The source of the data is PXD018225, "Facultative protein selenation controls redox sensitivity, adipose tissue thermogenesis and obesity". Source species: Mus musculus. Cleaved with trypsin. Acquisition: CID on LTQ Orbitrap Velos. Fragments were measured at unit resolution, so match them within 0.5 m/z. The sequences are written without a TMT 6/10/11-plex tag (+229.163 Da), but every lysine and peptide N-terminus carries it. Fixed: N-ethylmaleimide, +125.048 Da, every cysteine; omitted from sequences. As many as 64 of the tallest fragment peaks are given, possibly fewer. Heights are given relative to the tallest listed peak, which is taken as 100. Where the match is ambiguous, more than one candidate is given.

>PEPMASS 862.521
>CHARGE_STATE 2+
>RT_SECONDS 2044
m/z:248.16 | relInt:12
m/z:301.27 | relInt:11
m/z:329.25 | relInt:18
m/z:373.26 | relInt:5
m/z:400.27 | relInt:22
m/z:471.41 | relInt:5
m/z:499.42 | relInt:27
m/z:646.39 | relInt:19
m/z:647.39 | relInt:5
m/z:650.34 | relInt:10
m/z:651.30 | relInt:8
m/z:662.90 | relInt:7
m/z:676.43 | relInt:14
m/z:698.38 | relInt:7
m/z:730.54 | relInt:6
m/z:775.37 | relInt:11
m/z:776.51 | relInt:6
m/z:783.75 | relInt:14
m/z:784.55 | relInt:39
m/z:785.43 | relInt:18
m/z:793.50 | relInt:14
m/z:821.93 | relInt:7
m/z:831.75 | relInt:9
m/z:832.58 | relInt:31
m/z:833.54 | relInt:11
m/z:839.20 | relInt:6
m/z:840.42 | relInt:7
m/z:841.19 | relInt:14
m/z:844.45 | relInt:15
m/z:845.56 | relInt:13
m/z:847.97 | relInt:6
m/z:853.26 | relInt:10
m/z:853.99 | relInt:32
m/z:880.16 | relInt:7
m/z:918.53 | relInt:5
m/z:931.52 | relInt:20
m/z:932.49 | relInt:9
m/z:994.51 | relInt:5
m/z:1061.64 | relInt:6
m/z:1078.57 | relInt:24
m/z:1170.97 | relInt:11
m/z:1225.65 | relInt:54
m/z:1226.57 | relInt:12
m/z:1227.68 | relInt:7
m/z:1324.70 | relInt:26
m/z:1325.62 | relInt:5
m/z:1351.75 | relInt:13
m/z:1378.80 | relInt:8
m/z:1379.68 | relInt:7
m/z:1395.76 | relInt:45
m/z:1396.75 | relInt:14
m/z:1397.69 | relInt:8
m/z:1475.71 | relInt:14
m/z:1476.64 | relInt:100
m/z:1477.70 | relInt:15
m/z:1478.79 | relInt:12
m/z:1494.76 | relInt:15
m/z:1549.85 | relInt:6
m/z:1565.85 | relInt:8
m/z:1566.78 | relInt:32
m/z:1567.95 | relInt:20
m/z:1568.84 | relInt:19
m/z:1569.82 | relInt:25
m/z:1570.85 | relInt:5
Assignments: 301.27: a1+ | 329.25: b1+ | 373.26: y3+ | 400.27: b2+ | 471.41: a3+ | 499.42: b3+ | 646.39: b4+ | 647.39: b4+ iso1 | 662.90: y9++ | 676.43: b8++ | 698.38: y10++ | 730.54: y4+ | 775.37: b5-H2O+ or b10++ | 793.50: b5+ | 844.45: y5+ | 931.52: y6+ | 932.49: y6+ iso1 | 994.51: b7+ | 1061.64: y7-NH3+ | 1078.57: y7+ | 1225.65: y8+ | 1226.57: y8+ iso1 | 1324.70: y9+ | 1325.62: y9+ iso1 | 1351.75: b8+ | 1378.80: y10-NH3+ | 1379.68: y10-NH3+ iso1 | 1395.76: y10+ | 1396.75: y10+ iso1 | 1549.85: b10+
Best candidate: VAVFFSNKPTR
Match confidence: 0.99
Modifications: only the fixed ones; Chemical formula: C75[13C]8H132N18[15N]2O19; Theoretical neutral mass: 1723.0187 Da; Explained intensity: 44%; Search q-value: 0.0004; Protein's organism: Mus musculus; Observed mass: 1723.027 Da; Order taken from the database: P9-T10